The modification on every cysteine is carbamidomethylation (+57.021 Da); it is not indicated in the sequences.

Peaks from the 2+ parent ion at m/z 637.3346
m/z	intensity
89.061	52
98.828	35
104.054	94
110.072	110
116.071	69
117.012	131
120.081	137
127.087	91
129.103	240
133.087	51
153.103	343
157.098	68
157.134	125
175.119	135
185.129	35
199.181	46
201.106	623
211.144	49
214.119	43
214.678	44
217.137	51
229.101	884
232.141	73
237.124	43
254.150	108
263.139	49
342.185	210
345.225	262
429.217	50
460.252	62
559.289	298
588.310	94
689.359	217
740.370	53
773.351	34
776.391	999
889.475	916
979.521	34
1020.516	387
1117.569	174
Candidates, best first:
1. [Carbamyl]-IPMISTQDIGR | 0.80
Precursor neutral mass: 1272.655 Da
Marked peaks:
175.119 → y1+
232.141 → y2+
345.225 → y3+
460.252 → y4+
588.310 → y5+
689.359 → y6+
776.391 → y7+
889.475 → y8+
1020.516 → y9+
1117.569 → y10+
559.289 → y10++
157.098 → b1+
254.150 → b2+
129.103 → a1+
201.106 → int PM-CO
229.101 → int PM
342.185 → int PMI
429.217 → int PMIS
104.054 → M immonium

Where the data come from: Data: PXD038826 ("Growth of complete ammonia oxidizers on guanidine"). Sample organism: Candidatus Nitrospira inopinata. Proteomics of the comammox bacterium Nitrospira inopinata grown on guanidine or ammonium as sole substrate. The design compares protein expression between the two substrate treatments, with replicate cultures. enzyme=trypsin. Tandem mass spectra were obtained on Q Exactive HF by means of HCD fragmentation.